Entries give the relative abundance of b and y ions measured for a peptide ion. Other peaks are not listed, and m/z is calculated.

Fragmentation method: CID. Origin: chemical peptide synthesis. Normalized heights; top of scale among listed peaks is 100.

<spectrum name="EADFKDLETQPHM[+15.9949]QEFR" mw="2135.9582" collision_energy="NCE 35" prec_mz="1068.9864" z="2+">
<Mz>322.187 451.230 525.243 579.289 591.277 706.304 716.338 726.324 773.851 779.846 819.388 837.899 843.875 863.383 911.433 948.431 960.436 968.947 981.931 1004.465 1049.479 1088.494 1177.537 1189.542 1318.584 1411.649 1431.669 1546.695 1558.684 1686.743 1815.785 1962.854</Mz>
<ab>5 5 3 11 11 11 5 11 8 8 16 8 3 11 73 16 100 19 8 70 8 11 32 38 19 8 35 32 8 5 3 5</ab>
<annotation>"y2" "y3" "b9++" "y4" "b5" "b6" "y11++" "y5" "y12++" "b13++" "b7" "y13++" "b14++" "y6" "y14++" "b8" "y7" "y15++" "b16++" "y16++" "b9" "y8" "b10" "y9" "y10" "b12" "y11" "y12" "b13" "b14" "b15" "b16"</annotation>
</spectrum>

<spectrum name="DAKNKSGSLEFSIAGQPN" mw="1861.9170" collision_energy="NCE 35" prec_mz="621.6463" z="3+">
<Mz>230.114 486.231 589.296 599.315 689.354 724.873 753.383 817.413 865.939</Mz>
<ab>12 1 2 1 4 6 3 100 2</ab>
<annotation>"y2" "y5" "b11++" "y6" "b13++" "b14++" "b15++" "b16++" "b17++"</annotation>
</spectrum>

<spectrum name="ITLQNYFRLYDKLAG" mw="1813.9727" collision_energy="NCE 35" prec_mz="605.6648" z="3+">
<Mz>215.139 388.255 456.282 468.269 503.282 518.782 541.803 575.324 623.335 656.856 666.346 680.356 714.370 744.386 778.417 779.430 800.928 834.959 851.452 870.478</Mz>
<ab>4 1 1 4 3 4 5 3 4 1 3 21 1 26 2 2 100 4 37 3</ab>
<annotation>"b2" "y4" "b4" "y8++" "y5" "b8++" "y9++" "b9++" "y10++" "b10++" "y6" "y11++" "b11++" "y12++" "b12++" "y7" "y13++" "b13++" "y14++" "b14++"</annotation>
</spectrum>

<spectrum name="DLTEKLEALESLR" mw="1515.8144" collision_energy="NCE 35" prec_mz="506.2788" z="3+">
<Mz>175.119 229.118 288.203 309.184 330.166 344.703 375.235 415.219 450.737 504.278 529.814 571.801 594.335 615.317 617.362 644.859 688.399 829.430 900.467 1013.551</Mz>
<ab>2 9 2 5 2 3 16 2 7 2 2 11 9 2 5 100 3 3 8 1</ab>
<annotation>"y1" "b2" "y2" "y5++" "b3" "y6++" "y3" "b7++" "b8++" "y4" "y9++" "b10++" "y10++" "b11++" "y5" "y11++" "y6" "b7" "b8" "b9"</annotation>
</spectrum>

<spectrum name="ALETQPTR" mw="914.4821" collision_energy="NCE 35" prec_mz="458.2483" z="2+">
<Mz>175.119 185.128 276.167 314.171 366.188 373.219 415.219 422.730 501.278 543.277 602.326 640.330 731.368 741.378</Mz>
<ab>73 33 2 18 23 100 14 7 20 57 53 1 77 5</ab>
<annotation>"y1" "b2" "y2" "b3" "y6++" "y3" "b4" "y7++" "y4" "b5" "y5" "b6" "y6" "b7"</annotation>
</spectrum>

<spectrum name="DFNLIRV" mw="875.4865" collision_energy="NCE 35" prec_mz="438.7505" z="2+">
<Mz>263.103 274.187 307.703 377.146 380.211 381.237 387.271 490.230 500.355 603.314 614.398 759.415 761.467</Mz>
<ab>52 43 5 28 82 35 97 56 33 24 100 37 1</ab>
<annotation>"b2" "y2" "y5++" "b3" "b6++" "y6++" "y3" "b4" "y4" "b5" "y5" "b6" "y6"</annotation>
</spectrum>

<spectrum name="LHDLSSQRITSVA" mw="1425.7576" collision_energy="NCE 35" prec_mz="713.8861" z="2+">
<Mz>251.150 276.155 327.166 366.177 377.203 431.243 469.246 479.261 490.287 525.788 531.301 566.293 576.312 588.815 619.828 646.388 653.325 657.344 669.362 774.447 781.384 861.479 937.485 948.511 1050.569 1061.595 1151.617 1176.622 1238.649</Mz>
<ab>26 1 1 16 4 1 7 15 2 9 2 10 54 6 84 28 26 40 100 12 10 28 13 41 26 21 12 62 4</ab>
<annotation>"b2" "y3" "b6++" "b3" "y4" "y8++" "b8++" "b4" "y5" "b9++" "y10++" "b5" "b10++" "y11++" "b11++" "y6" "b6" "y12++" "b12++" "y7" "b7" "y8" "b8" "y9" "b9" "y10" "b10" "y11" "b11"</annotation>
</spectrum>